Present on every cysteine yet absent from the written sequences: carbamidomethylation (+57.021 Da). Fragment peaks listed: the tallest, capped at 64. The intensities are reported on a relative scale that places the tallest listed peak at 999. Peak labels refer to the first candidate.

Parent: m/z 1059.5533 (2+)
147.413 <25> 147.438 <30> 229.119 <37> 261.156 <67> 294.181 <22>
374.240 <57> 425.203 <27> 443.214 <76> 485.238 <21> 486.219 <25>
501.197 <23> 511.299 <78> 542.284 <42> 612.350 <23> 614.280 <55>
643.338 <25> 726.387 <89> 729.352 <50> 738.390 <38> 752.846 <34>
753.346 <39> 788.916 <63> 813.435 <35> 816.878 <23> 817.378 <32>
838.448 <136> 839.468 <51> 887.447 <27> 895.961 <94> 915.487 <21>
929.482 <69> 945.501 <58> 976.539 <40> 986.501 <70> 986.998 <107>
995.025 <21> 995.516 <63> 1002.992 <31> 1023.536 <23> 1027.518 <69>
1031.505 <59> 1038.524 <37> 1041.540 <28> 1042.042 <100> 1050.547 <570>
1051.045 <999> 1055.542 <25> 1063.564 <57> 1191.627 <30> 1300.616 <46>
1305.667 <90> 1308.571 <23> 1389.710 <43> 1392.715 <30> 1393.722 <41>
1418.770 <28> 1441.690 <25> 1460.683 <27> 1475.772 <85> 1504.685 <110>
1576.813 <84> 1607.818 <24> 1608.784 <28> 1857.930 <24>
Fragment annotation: 261.156 [y2 +NK], 374.240 [y3 +L], 511.299 [y4 +H], 726.387 [y6 +SQ], 839.468 [y7 +L], 976.539 [y8 +H], 1063.564 [y9 +S], 1191.627 [y10 +Q], 1305.667 [y11 +N], 1418.770 [y12 +L], 1475.772 [y13 +G], 738.390 [y13^2], 1576.813 [y14 +T], 788.916 [y14^2], 838.448 [y15^2 +V], 895.961 [y16^2 +D], 945.501 [y17^2 +V], 995.025 [y18^2 +V], 229.119 [b2 +EV], 443.214 [b4 +VD], 542.284 [b5 +V], 643.338 [b6 +T], 813.435 [b8 +GL], 1055.542 [b10 +NQ], 1392.715 [b13 +SHL], 1607.818 [b15 +SQ], 1857.930 [b17 +HL], 929.482 [b17^2], 986.501 [b18^2 +N], 887.447 [y16-NH3^2], 425.203 [b4-H2O], 1038.524 [b10-NH3], 1050.547 [p-H2O^2], 1051.045 [p-NH3^2], 986.998 [b18^2 iso1], 1393.722 [b13 iso1]
Suggested sequence: EVVDVTGLNQSHLSQHLNK
How sure: secure
Chemical formula: C90H148N28O31
Share of listed intensity explained: 76%
Measured neutral mass: 2117.092 Da

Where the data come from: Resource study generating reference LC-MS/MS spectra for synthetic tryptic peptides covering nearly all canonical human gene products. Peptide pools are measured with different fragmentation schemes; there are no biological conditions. The sample: run type: standard. Fragmentation technique: HCD. No biological sample was used; the peptides were synthesised.